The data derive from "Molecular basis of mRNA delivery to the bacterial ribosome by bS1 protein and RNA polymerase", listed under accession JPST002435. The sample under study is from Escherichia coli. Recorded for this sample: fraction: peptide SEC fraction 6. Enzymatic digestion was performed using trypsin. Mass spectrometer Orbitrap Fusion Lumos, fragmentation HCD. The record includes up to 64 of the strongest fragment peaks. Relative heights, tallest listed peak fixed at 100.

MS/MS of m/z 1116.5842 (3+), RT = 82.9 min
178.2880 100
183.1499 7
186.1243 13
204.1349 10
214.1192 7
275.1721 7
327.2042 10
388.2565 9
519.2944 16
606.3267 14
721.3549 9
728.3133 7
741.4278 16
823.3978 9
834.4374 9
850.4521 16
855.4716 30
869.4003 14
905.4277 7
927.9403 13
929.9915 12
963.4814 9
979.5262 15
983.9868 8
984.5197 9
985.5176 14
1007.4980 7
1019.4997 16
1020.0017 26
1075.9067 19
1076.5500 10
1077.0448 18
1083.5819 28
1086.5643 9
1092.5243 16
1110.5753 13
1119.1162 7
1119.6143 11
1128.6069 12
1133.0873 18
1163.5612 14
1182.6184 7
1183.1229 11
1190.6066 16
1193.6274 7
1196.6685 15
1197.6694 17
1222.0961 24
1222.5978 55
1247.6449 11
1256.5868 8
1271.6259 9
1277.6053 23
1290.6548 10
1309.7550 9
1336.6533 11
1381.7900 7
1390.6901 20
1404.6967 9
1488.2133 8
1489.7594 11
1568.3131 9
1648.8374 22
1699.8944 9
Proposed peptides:
1) NVISELLAEGVHW(diox)PAPIVINAEEIDSPFAGK (likely)
Precursor neutral mass: 3346.731 Da
Marked peaks:
1277.61,y12
1648.84,b15
1390.69,y13
1092.52,y10
850.45,y16 2+
519.29,y5
979.53,b18 2+
606.33,y6
1163.56,y11
186.12,a2
1110.58,p-H2O 3+
929.99,b17 2+
1128.61,b21 2+
1489.76,y14
204.13,y2
327.20,b3
1699.89,y16
963.48,y9
721.35,y7
834.44,y8
214.12,b2
275.17,y3